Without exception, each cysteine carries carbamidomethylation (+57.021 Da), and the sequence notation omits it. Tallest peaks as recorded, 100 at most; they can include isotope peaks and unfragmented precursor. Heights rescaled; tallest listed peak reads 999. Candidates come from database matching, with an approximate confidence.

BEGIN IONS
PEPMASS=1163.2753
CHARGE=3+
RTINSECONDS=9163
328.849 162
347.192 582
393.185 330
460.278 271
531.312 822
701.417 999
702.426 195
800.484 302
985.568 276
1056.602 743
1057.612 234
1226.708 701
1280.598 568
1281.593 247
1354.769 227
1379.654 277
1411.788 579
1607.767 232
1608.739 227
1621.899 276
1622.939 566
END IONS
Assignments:
347.192	y3+
460.278	y4+
531.312	y5+
701.417	y7+
800.484	y8+
985.568	y10+
1056.602	y11+
1226.708	y13+
1354.769	y14+
1411.788	y15+
393.185	b4+
1280.598	b12+
1379.654	b13+
1607.767	b15+
702.426	y7+ isotope
1057.612	y11+ isotope
1281.593	b12+ isotope
Top hit: TPGHPENFETLGVEVTTGPLGQGIANAVGLALAEK (0.70) or TPGHPENFETVGIEVTTGPLGQGIANAVGLALAEK (0.20)
The evidence is split between these peptides.
Neutral mass: 3486.804 Da

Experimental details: The sample material stems from Glycine max. Sample conditions: material: leaf; setting: growth chamber, vermiculite; time: 28 days after planting. The protease used was trypsin. MS/MS acquired on Q Exactive HF.